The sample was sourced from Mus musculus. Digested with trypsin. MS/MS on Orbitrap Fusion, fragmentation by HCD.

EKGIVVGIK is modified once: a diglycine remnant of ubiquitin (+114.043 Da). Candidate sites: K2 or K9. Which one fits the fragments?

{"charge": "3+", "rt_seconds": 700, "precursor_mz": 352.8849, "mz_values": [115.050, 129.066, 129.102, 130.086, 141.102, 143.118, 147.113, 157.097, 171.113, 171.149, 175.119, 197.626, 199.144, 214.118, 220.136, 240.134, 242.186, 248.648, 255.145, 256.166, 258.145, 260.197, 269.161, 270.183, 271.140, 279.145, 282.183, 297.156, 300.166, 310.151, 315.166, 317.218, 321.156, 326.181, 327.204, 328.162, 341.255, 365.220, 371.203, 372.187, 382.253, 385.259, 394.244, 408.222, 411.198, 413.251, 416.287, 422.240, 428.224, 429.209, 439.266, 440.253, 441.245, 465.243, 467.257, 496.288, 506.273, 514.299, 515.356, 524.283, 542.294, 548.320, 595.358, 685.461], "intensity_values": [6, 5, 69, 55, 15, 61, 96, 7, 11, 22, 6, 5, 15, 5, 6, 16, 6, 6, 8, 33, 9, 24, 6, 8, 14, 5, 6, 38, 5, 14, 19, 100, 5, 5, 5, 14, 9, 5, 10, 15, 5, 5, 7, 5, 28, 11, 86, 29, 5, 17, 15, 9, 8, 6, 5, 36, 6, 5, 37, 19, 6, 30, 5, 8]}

K2, not K9, is consistent with y1 at 147.113, y3 at 317.218 and y4 at 416.287. So it is K2: EK[GG]GIVVGIK.

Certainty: confident, 99%
Ions assigned:
y3: 317.218
y1: 147.113
y4: 416.287
y1-H2O: 129.102
int GI-CO: 143.118
y1-NH3: 130.086
y5: 515.356
int VVG: 256.166
b3-H2O: 411.198
y2: 260.197
int VV-CO: 171.149
b4-H2O: 524.283
b3: 429.209
b2: 372.187
int VV: 199.144
int GI: 171.113
int K[GG]GI: 413.251
int GIV: 270.183
y7: 685.461
int VG: 157.097
b4: 542.294
y2-H2O: 242.186
int K[GG]G: 300.166
a4: 514.299